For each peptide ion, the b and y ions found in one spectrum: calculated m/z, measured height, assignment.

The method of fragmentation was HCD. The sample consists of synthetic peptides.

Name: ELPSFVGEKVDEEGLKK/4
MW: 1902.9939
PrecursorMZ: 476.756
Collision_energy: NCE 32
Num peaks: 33
147.113 32 y1+
194.650 2 y3++
223.160 13 y4++
243.134 22 b2+
275.208 21 y2+
287.682 5 y5++
349.201 3 y9+++
352.203 3 y6++
388.292 4 y3+
409.716 5 y7++
411.222 6 y11+++
444.245 7 y12+++
445.313 29 y4+
459.251 12 y8++
493.268 5 y13+++
522.279 9 y14+++
523.298 22 y9++
554.630 90 y15+++
574.356 12 y5+
587.819 7 y10++
616.330 100 y11++
665.864 100 y12++
673.356 2 b6+
703.398 19 y6+
730.377 4 b7+
739.398 55 y13++
782.914 92 y14++
818.425 41 y7+
917.494 27 y8+
1045.589 7 y9+
1174.631 1 y10+
1231.653 8 y11+
1330.652 2 b12+

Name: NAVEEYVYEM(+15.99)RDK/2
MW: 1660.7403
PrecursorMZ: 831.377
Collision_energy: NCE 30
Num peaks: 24
147.113 7 y1+
186.087 96 b2+
262.140 3 y2+
285.156 100 b3+
414.198 28 b4+
418.241 8 y3+
429.195 3 y6++
543.241 28 b5+
560.261 6 y8++
565.276 23 y4+
624.782 11 y9++
689.303 41 y10++
694.319 28 y5+
706.304 22 b6+
738.837 67 y11++
774.356 18 y12++
805.373 13 b7+
857.382 81 y6+
956.451 52 y7+
1119.514 58 y8+
1248.557 51 y9+
1377.599 74 y10+
1476.667 13 y11+
1515.642 6 b12+

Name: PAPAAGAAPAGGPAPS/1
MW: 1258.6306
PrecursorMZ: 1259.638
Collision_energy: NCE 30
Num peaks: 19
169.097 5 b2+
203.103 16 y2+
337.187 10 b4+
371.193 7 y4+
408.224 11 b5+
428.214 6 y5+
465.246 8 b6+
485.235 4 y6+
536.283 15 b7+
607.320 41 b8+
653.325 100 y8+
704.373 6 b9+
724.362 21 y9+
775.410 8 b10+
832.431 8 b11+
889.453 19 b12+
923.458 4 y12+
1057.542 17 b14+
1091.548 20 y14+

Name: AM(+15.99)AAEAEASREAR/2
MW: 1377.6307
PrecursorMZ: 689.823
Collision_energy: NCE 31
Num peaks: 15
175.119 29 y1+
219.080 16 b2+
246.156 100 y2+
290.117 14 b3+
345.188 9 y6++
375.199 9 y3+
445.228 28 y8++
490.197 3 b5+
545.268 3 y10++
580.786 14 y11++
889.449 9 y8+
1018.491 4 y9+
1089.528 4 y10+
1133.489 33 b11+
1204.526 10 b12+

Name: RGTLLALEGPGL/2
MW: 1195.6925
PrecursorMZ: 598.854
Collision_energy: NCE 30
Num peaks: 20
132.102 4 y1+
189.123 3 y2+
286.176 99 y3+
306.695 2 b6++
343.198 60 y4+
363.237 4 b7++
427.758 8 b8++
428.262 8 b4+
456.269 8 b9++
472.240 11 y5+
533.306 3 b11++
541.346 17 b5+
585.324 6 y6+
612.383 34 b6+
656.361 3 y7+
725.467 47 b7+
769.445 2 y8+
854.509 86 b8+
911.531 100 b9+
1065.605 15 b11+

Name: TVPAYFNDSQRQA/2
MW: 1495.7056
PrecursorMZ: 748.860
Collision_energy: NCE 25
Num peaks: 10
201.123 4 b2+
564.757 1 y9++
589.305 2 y5+
648.802 100 y11++
704.332 2 y6+
818.375 4 y7+
965.444 5 y8+
1128.507 5 y9+
1199.544 2 y10+
1296.597 7 y11+

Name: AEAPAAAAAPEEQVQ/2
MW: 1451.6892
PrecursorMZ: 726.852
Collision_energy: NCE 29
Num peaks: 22
147.076 73 y1+
201.087 19 b2+
246.145 37 y2+
272.124 14 b3+
369.177 8 b4+
374.203 7 y3+
440.214 18 b5+
503.246 4 y4+
511.251 31 b6+
582.288 41 b7+
653.325 59 b8+
724.362 58 b9+
729.341 100 y6+
800.378 36 y7+
871.416 4 y8+
942.453 4 y9+
950.458 2 b11+
1013.490 1 y10+
1079.500 5 b12+
1181.580 3 y12+
1207.559 11 b13+
1306.627 4 b14+

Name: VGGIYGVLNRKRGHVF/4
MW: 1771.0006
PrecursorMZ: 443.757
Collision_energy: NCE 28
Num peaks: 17
157.097 8 b2+
166.086 7 y1+
214.119 3 b3+
265.155 3 y2+
428.255 2 y11+++
482.609 21 y12+++
503.292 6 b14+++
507.291 2 y8++
520.304 8 y13+++
539.311 12 y14+++
558.318 45 y15+++
563.833 9 y9++
613.367 6 y10++
641.878 70 y11++
723.410 100 y12++
754.434 4 b14++
779.952 3 y13++

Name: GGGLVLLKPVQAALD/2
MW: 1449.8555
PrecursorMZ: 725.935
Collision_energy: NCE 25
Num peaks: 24
134.045 2 y1+
172.072 2 b3+
247.129 91 y2+
285.156 49 b4+
318.166 14 y3+
384.224 71 b5+
389.203 9 y4+
497.308 60 b6+
517.262 8 y5+
531.837 21 b11++
567.356 100 b12++
602.874 95 b13++
610.392 73 b7+
659.416 11 b14++
713.383 24 y7+
738.487 10 b8+
841.478 34 y8+
934.608 21 b10+
954.562 33 y9+
1062.667 15 b11+
1067.646 40 y10+
1133.704 19 b12+
1166.714 15 y11+
1204.741 63 b13+

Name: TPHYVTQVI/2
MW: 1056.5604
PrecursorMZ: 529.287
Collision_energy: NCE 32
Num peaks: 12
132.102 83 y1+
199.108 3 b2+
231.170 42 y2+
299.653 5 b5++
336.167 16 b3+
350.177 12 b6++
414.206 14 b7++
499.230 29 b4+
598.298 49 b5+
699.346 27 b6+
827.405 100 b7+
926.473 28 b8+

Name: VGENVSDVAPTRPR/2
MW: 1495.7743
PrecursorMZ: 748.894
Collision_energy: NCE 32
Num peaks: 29
157.097 8 b2+
175.119 13 y1+
272.172 33 y2+
286.140 10 b3+
398.743 100 y7++
400.183 43 b4+
428.273 4 y3+
456.257 6 y8++
499.251 25 b5+
499.773 11 y9++
549.307 14 y10++
586.283 6 b6+
606.328 71 y11++
626.373 47 y5+
661.839 4 b13++
670.849 17 y12++
697.410 39 y6+
699.360 27 y13++
701.310 44 b7+
796.479 90 y7+
800.378 7 b8+
871.416 8 b9+
911.506 15 y8+
998.538 49 y9+
1097.606 8 y10+
1211.649 4 y11+
1225.617 14 b12+
1322.670 4 b13+
1340.692 13 y12+